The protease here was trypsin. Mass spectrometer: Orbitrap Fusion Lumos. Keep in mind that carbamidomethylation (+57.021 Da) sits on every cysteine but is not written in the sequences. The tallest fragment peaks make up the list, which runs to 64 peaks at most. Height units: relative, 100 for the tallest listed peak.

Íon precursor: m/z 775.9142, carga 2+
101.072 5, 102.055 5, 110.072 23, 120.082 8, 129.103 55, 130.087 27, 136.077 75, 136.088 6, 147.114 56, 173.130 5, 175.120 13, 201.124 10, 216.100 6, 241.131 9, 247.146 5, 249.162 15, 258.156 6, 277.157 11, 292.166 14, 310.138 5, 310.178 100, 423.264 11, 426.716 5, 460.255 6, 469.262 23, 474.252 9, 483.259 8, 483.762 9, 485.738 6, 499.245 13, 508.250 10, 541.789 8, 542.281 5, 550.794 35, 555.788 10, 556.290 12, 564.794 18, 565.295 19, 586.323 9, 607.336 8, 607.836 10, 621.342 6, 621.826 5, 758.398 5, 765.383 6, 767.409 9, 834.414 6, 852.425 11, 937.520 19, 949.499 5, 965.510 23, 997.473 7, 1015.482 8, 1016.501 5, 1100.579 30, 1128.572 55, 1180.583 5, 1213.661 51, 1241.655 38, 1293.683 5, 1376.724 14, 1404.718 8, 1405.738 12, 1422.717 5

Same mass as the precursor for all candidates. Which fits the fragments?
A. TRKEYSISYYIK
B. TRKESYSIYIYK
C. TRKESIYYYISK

Answer: B

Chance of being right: 0.99
Labelled peaks: 147.114 -> y1 +K, 310.178 -> y2 +Y, 423.264 -> y3 +I, 586.323 -> y4 +Y, 949.499 -> y7 +YSI, 1293.683 -> y10 +KES, 258.156 -> b2 +TR, 765.383 -> b6, 852.425 -> b7 +S, 426.716 -> b7²⁺, 965.510 -> b8 +I, 483.259 -> b8²⁺, 1128.572 -> b9 +Y, 564.794 -> b9²⁺, 1241.655 -> b10 +I, 621.342 -> b10²⁺, 1404.718 -> b11 +Y, 129.103 -> y1-H2O, 130.087 -> y1-NH3, 292.166 -> y2-H2O, 241.131 -> b2-NH3, 834.414 -> b7-H2O, 474.252 -> b8-H2O²⁺, 555.788 -> b9-H2O²⁺, 937.520 -> a8, 1100.579 -> a9, 1213.661 -> a10, 1376.724 -> a11, 767.409 -> precursor-NH3²⁺, 173.130 -> internal SI-CO, 201.124 -> internal SI, 249.162 -> internal IY-CO, 277.157 -> internal IY, 102.055 -> imm. E, 136.077 -> imm. Y, 483.762 -> b8²⁺ isotope, 556.290 -> b9-H2O²⁺ isotope, 565.295 -> b9²⁺ isotope